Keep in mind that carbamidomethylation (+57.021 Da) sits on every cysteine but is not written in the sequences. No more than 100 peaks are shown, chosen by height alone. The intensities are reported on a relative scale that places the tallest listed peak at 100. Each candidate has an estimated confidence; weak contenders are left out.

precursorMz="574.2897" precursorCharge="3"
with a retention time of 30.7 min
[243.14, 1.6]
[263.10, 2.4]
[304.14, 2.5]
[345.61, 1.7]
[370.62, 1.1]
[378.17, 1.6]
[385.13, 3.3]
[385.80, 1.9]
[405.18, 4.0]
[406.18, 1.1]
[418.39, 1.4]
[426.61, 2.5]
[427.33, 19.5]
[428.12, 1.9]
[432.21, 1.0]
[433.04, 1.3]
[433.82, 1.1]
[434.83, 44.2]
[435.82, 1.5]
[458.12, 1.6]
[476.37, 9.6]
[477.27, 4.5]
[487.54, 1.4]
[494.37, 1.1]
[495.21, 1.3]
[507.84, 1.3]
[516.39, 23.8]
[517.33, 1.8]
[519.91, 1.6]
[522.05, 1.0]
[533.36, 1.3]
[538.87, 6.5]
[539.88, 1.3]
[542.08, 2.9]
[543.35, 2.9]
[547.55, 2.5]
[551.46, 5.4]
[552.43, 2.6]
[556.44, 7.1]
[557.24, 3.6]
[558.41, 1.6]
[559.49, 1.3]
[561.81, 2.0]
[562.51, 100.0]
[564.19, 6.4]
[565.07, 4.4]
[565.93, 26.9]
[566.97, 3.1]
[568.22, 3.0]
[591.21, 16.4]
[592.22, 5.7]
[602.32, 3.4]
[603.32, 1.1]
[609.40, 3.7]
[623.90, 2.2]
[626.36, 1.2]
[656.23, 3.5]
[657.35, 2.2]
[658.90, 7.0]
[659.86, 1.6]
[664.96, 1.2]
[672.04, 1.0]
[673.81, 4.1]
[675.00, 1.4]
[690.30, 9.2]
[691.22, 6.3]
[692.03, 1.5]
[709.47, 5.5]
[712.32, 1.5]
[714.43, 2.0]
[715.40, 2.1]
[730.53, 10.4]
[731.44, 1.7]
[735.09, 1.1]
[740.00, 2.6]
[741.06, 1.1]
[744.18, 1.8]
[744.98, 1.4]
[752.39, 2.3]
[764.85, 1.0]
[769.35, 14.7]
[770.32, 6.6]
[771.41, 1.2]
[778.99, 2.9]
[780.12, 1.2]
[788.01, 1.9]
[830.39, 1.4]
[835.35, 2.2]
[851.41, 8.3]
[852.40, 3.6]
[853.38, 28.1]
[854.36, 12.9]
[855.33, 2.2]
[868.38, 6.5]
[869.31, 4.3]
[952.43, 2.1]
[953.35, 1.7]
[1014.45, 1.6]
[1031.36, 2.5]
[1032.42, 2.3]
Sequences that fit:
1. NQLDANLVYVDATER [high]
PTMs: none
Molecular formula: C73H117N21O27
Monoisotopic mass: 1719.8428 Da
Precursor mass error: +2.6 ppm
Bonds covered: 8 of 14
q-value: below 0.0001
Neutral mass: 1719.847 Da
Order not fixed by the main ion series: N1-Q2, L3-N6, D11-A12, E14-R15
Peaks accounted for: y2 (304.14), b7++ (385.13), y3 (405.18), y3 M+1 (406.18), y7++ (427.33), b8++ (434.83), y4 or y8++ (476.37), b9++ (516.39), b10++ (565.93), y5 (591.21), y5 M+1 (592.22), b6 (656.23), b12++ (658.90), y6 (690.30), b13++ (709.47), y13++ (740.00), b7 (769.35), b7 M+1 (770.32), y7-H2O (835.35), b8-NH3 (851.41), b8-NH3 M+1 (852.40), y7 (853.38), y7 M+1 (854.36), b8 (868.38), b8 M+1 (869.31), y8 (952.43)

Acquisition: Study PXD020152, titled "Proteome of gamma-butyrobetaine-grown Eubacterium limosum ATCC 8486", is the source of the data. Origin (species): Eubacterium limosum. Experimental condition: strain: ATCC 8486; genome: CP019962.1; material: cells; treatment: gamma-butyrobetaine as growth substrate; dose: 50 mM; medium: defined anaerobic low salt medium. Proteins were subjected to digestion with trypsin. The mass spectrometer was Orbitrap Fusion. Expect fragment mass errors of up to 0.5 m/z.